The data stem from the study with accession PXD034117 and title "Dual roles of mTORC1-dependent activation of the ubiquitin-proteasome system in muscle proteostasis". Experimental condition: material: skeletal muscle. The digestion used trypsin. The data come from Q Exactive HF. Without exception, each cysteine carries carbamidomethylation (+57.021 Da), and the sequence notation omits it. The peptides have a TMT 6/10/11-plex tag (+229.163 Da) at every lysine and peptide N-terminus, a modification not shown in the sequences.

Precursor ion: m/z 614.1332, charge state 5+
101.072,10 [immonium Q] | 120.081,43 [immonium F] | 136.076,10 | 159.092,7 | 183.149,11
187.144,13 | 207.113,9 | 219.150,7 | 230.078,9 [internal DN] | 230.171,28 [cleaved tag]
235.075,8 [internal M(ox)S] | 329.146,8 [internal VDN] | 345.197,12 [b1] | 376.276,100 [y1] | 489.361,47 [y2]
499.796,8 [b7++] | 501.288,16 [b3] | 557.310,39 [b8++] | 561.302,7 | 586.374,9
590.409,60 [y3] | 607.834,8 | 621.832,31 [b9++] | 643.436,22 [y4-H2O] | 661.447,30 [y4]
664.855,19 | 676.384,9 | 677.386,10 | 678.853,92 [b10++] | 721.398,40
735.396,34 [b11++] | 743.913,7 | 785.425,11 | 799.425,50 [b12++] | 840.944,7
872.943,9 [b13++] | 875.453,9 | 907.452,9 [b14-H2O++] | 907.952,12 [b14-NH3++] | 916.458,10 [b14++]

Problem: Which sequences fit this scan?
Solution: DGVLLRDDENLQM(ox)SFVDNVATLK (prob. 99%)